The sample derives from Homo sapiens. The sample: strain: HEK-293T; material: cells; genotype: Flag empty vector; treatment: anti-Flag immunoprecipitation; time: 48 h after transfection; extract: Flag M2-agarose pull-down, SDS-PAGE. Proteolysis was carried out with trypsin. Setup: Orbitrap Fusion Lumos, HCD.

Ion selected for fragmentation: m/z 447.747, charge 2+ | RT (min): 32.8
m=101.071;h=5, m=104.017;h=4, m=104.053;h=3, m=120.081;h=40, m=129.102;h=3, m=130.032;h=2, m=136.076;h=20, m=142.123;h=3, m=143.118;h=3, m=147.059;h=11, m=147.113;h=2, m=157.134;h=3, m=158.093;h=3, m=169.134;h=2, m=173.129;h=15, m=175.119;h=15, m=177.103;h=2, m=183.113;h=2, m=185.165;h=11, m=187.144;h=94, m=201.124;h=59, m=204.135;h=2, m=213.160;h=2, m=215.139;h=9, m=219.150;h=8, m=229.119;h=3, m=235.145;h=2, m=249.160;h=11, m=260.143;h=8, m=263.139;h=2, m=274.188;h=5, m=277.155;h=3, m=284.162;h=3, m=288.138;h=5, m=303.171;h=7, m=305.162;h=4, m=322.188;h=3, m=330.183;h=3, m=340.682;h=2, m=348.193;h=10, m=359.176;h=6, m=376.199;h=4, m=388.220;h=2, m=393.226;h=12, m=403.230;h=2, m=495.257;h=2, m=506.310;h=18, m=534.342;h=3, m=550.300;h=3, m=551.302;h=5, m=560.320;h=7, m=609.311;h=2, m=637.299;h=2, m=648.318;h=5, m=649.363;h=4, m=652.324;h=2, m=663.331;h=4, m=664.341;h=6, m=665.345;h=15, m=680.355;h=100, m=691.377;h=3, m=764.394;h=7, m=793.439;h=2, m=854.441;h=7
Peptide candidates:
* TIC(+71.04)LAFR: good, 90%
Molecular formula: C40H67N11O10S
Monoisotopic mass: 893.4793 Da
Share of listed intensity explained: 54%
Bond coverage: 6 of 6
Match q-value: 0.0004
Species: Homo sapiens
Residues whose order the peaks leave open: none
Fragment annotation:
y1	175.119
y2	322.188
y3	393.226
y4	506.310
y5	680.355
y5++	340.682
y6	793.439
b2	215.139
y1-NH3	158.093
y2-NH3	305.162
y3-NH3	376.199
y5-NH3	663.331
a2	187.144
int(IC(+71.04)-CO)	260.143
int(IC(+71.04))	288.138
int(C(+71.04)LA)	359.176
imm. F	120.081